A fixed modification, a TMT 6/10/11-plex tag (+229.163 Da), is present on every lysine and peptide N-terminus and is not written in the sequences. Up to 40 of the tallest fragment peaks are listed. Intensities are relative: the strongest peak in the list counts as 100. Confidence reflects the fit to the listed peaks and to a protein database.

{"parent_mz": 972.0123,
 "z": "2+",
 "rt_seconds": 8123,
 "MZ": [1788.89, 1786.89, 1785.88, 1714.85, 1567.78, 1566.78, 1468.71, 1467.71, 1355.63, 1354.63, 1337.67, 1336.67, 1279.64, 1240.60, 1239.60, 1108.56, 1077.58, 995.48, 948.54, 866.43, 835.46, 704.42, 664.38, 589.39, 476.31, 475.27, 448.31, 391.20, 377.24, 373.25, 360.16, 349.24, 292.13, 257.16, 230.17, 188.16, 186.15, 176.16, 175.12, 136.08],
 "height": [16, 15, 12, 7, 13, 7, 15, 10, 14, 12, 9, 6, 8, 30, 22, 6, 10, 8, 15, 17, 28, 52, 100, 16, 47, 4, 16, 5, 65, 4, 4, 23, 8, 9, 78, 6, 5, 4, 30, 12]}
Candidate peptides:
* FVIDMLESDGYAVVR 0.99
Mods: only the fixed ones
Chemical formula: C85[13C]4H140N19[15N]O26S
Explained intensity: 91%
Backbone bonds with an ion: 11 of 14
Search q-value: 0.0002
Annotated peaks:
664.38,y6
230.17,tag ion
377.24,b1
704.42,b4
476.31,b2
175.12,y1
1240.60,y11 isotope
835.46,b5
349.24,a1
1239.60,y11
866.43,y8
448.31,a2
589.39,b3
948.54,b6
1468.71,y13 isotope
1355.63,y12 isotope
1567.78,y14 isotope
1354.63,y12
136.08,imm Y
1467.71,y13
1077.58,b7
257.16,y2-NH3
1337.67,b10 isotope
1279.64,b9
292.13,int GYA
995.48,y9
1566.78,y14
1108.56,y10
1336.67,b10
391.20,int GYAV
360.16,int IDM
373.25,y3

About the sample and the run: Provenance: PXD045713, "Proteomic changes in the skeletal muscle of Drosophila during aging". Species: Drosophila melanogaster. The sample: run type: fraction series; strain: w1118; material: thorax (skeletal muscle), male; mixed conditions: age 1 week and 8 weeks; fraction: 2. enzyme=trypsin. Spectra were recorded on Orbitrap Fusion using HCD fragmentation.